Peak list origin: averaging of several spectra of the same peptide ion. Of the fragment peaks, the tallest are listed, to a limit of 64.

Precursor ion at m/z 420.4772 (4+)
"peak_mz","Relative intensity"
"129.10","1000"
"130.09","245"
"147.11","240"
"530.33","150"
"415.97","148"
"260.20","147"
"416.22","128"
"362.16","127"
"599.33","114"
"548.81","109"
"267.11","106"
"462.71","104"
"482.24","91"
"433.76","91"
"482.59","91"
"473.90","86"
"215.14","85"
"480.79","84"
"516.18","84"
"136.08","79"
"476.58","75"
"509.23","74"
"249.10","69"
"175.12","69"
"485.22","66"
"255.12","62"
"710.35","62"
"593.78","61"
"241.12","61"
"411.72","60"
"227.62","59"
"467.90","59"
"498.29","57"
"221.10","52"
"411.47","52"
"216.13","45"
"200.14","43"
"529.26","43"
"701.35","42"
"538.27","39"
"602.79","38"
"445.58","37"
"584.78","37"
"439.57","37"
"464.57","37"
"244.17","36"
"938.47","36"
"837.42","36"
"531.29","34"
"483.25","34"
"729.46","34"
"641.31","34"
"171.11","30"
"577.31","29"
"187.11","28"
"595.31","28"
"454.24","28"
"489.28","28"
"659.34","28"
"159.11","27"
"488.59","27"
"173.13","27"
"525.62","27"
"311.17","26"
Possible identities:
- SKEHTTEHLRAELK [high]
Modified residues: none | Chemical formula: C71H119N23O24 | Calculated mass: 1677.8798 Da | Intensity explained: 54% | Bond coverage: 10 of 13 | Protein match: Uncharacterized protein YqjD (yqjD, P64581) | Position in protein: 2-15 | Taxon: Escherichia coli | Residues whose order the peaks leave open: L9-E12
Identified fragments: 129.10: y_1-H2O, 130.09: y_1-NH3, 147.11: y_1, 216.13: b_2, 260.20: y_2, 415.97: precursor-H2O++++, 416.22: precursor-NH3++++, 433.76: y_7++, 445.58: y_11+++, 454.24: a_4, 473.90: b_12+++, 482.24: b_4, 488.59: y_12+++, 489.28: y_8-H2O++, 498.29: y_8++, 531.29: y_13+++, 548.81: y_9++, 599.33: y_10++, 659.34: y_11-NH3++, 701.35: b_12-H2O++, 710.35: b_12++, 729.46: y_6

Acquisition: The sample was taken from Escherichia coli. The peptide ions were fragmented by HCD.